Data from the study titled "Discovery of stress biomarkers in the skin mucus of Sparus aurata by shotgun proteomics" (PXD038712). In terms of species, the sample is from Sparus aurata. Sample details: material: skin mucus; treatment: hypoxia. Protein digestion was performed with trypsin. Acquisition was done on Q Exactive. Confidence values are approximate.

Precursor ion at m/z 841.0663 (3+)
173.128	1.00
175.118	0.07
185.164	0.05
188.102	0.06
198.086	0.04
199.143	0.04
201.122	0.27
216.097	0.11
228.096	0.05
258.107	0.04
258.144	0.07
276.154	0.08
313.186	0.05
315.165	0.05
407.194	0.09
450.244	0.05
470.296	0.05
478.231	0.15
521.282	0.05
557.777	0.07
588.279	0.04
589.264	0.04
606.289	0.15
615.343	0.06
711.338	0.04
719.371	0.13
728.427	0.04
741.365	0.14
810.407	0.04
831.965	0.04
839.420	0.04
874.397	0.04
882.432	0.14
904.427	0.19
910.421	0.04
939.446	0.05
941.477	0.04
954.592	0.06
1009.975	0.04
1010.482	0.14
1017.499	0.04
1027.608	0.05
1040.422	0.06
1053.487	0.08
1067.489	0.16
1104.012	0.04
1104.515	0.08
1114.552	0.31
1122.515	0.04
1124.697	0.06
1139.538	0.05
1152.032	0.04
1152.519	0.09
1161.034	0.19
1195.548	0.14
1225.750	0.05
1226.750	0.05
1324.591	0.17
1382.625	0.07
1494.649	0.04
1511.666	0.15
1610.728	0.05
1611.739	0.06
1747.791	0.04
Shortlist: {"SINTSSLAHVENEEQYIQAMEK": 0.99}
Modifications: none
Elemental formula: C106H169N29O40S
Calculated mass: 2520.1802 Da
Precursor mass error: -1.3 ppm
Explained intensity: 58%
Cleavages seen: 15 of 21
Taxon: Sparus aurata
Measured neutral mass: 2520.177 Da
Interpreted peaks:
173.128	1.00 a2
175.118	0.07 ?
185.164	0.05 ?
188.102	0.06 NT-CO internal
198.086	0.04 NT-H2O internal
199.143	0.04 ?
201.122	0.27 b2
216.097	0.11 NT internal
228.096	0.05 ?
258.107	0.04 EQ internal
258.144	0.07 y2-H2O
276.154	0.08 y2
313.186	0.05 IQA internal
315.165	0.05 b3
407.194	0.09 y3
450.244	0.05 ?
470.296	0.05 ?
478.231	0.15 y4
521.282	0.05 ?
557.777	0.07 ?
588.279	0.04 y5-H2O
589.264	0.04 y5-NH3
606.289	0.15 y5
615.343	0.06 ?
711.338	0.04 ?
719.371	0.13 y6
728.427	0.04 ?
741.365	0.14 ?
810.407	0.04 ?
831.965	0.04 ?
839.420	0.04 ?
874.397	0.04 y14++
882.432	0.14 y7
904.427	0.19 ?
910.421	0.04 ?
939.446	0.05 ?
941.477	0.04 ?
954.592	0.06 ?
1009.975	0.04 y17++
1010.482	0.14 ?
1017.499	0.04 ?
1027.608	0.05 ?
1040.422	0.06 ?
1053.487	0.08 y18++
1067.489	0.16 ?
1104.012	0.04 y19++
1104.515	0.08 y19++ iso1
1114.552	0.31 ?
1122.515	0.04 y9-NH3
1124.697	0.06 ?
1139.538	0.05 y9
1152.032	0.04 y20-H2O++
1152.519	0.09 y20-NH3++
1161.034	0.19 y20++
1195.548	0.14 ?
1225.750	0.05 ?
1226.750	0.05 ?
1324.591	0.17 ?
1382.625	0.07 y11
1494.649	0.04 ?
1511.666	0.15 y12
1610.728	0.05 y13
1611.739	0.06 ?
1747.791	0.04 y14
Apparently also in the isolation window: ASSIEQYYGYAGAFR [z=2] - 175.12 -> y1, 450.24 -> y4, 521.28 -> y5, 741.37 -> y7, 904.43 -> y8, 1067.49 -> y9, 1195.55 -> y10, 1324.59 -> y11, 1611.74 -> y14